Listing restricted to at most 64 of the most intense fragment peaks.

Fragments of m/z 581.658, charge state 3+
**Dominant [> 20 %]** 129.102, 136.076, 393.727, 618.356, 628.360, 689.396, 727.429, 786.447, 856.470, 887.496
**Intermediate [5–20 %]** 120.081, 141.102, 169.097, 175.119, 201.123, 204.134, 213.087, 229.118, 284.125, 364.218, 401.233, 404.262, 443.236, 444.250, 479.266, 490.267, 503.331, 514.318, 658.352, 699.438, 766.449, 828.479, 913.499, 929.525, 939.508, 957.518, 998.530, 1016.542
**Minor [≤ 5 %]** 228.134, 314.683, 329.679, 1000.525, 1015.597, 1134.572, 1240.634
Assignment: RMLLNVETPADVTRK
Reliability: 99%
Molecular formula: C74H131N23O23S
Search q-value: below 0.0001
Source protein: Ribosomal oxygenase 2 (Riox2, Q8CD15)
Residues: 293-307
Interpreted peaks: y1-H2O 129.102 | internal-PA-CO 141.102 | internal-PA 169.097 | b3²⁺ 201.123 | internal-LN 228.134 | internal-VE 229.118 | internal-PAD 284.125 | b5²⁺ 314.683 | b6²⁺ 364.218 | y7²⁺ 393.727 | b3 401.233 | y3 404.262 | y8²⁺ 444.250 | b8²⁺ 479.266 | y4 503.331 | b4 514.318 | y5 618.356 | b5 628.360 | y6 689.396 | a6 699.438 | b6 727.429 | y7 786.447 | a7 828.479 | b7 856.470 | y8 887.496 | a8 929.525 | b8-H2O 939.508 | b8 957.518 | y9-H2O 998.530 | y9 1016.542 | b11 1240.634

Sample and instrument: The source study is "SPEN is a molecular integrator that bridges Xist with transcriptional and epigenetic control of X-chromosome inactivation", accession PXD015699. Taxon: Mus musculus. Experimental condition: material: nuclear extract; extract: GFP-trap immunoprecipitate. Proteolysis was carried out with trypsin. Instrument: Q Exactive HF-X, HCD.